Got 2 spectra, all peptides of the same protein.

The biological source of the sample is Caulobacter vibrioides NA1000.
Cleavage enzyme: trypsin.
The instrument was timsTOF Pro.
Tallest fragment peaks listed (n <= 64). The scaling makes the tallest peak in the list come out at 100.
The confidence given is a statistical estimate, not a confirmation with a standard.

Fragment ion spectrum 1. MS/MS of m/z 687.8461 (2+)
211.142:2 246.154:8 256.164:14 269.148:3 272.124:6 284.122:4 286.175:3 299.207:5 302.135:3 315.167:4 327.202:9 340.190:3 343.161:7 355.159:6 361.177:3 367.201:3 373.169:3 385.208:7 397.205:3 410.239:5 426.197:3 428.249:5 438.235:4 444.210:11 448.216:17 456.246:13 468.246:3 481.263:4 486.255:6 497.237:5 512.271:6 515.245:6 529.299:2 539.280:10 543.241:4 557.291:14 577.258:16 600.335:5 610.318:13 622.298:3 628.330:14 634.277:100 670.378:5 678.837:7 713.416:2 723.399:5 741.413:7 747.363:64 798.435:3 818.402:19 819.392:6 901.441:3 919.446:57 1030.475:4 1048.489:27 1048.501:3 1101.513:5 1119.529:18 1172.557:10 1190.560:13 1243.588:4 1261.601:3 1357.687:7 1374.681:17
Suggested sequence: LAAAETALGESDAR 99%
Interpreted peaks:
* 246.154 = y2
* 256.164 = b3
* 272.124 = internal AAE
* 284.122 = internal AET-H2O
* 286.175 = internal TAL
* 299.207 = a4
* 302.135 = internal AET
* 327.202 = b4
* 343.161 = internal AAAE
* 361.177 = y3
* 373.169 = internal AAET
* 428.249 = a5
* 438.235 = b5-H2O
* 448.216 = y4
* 456.246 = b5
* 529.299 = a6
* 539.280 = b6-H2O
* 557.291 = b6
* 577.258 = y5
* 600.335 = a7
* 610.318 = b7-H2O
* 622.298 = y13-H2O^2
* 628.330 = b7
* 634.277 = y6
* 678.837 = parent-H2O^2
* 713.416 = a8
* 723.399 = b8-H2O
* 741.413 = b8
* 747.363 = y7
* 798.435 = b9
* 818.402 = y8
* 901.441 = y9-H2O
* 919.446 = y9
* 1030.475 = y10-H2O
* 1048.489 = y10
* 1101.513 = y11-H2O
* 1119.529 = y11
* 1172.557 = y12-H2O
* 1190.560 = y12
* 1243.588 = y13-H2O
* 1261.601 = y13
* 1374.681 = parent

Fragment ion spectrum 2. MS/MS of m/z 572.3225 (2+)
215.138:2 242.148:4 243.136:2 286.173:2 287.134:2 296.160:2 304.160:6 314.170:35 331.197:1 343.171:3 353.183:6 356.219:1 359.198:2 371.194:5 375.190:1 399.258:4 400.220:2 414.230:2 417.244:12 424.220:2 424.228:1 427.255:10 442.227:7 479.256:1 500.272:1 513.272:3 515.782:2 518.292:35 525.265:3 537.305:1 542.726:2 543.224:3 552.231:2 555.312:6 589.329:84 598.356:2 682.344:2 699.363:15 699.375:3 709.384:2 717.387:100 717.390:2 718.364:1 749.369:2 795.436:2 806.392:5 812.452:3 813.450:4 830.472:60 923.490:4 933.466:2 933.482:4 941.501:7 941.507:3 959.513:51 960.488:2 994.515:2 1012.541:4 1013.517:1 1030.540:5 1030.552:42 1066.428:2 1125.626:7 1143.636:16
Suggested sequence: IAELQATIER 99%
Interpreted peaks:
* 215.138 = internal TI
* 242.148 = internal LQ
* 243.136 = internal EL
* 286.173 = a3
* 287.134 = y2-NH3
* 296.160 = b3-H2O
* 304.160 = y2
* 314.170 = b3
* 353.183 = internal ELQ-H2O
* 359.198 = y6^2
* 371.194 = internal ELQ
* 399.258 = a4
* 400.220 = y3-NH3
* 417.244 = y3
* 427.255 = b4
* 442.227 = internal AELQ
* 515.782 = y9^2
* 518.292 = y4
* 537.305 = b5-H2O
* 555.312 = b5
* 589.329 = y5
* 699.375 = y6-H2O
* 709.384 = b7-H2O
* 717.390 = y6
* 813.450 = y7-NH3
* 830.472 = y7
* 941.507 = y8-H2O
* 959.513 = y8
* 1012.541 = y9-H2O
* 1013.517 = y9-NH3
* 1030.552 = y9
* 1143.636 = parent

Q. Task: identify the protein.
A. Intermediate filament-like cell shape determinant creS (creS, A0A0H3CD98).

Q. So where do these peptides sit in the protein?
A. LAAAETALGESDAR (115-128), IAELQATIER (410-419).

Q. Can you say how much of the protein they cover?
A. 24 of the 457 residues, or 5%.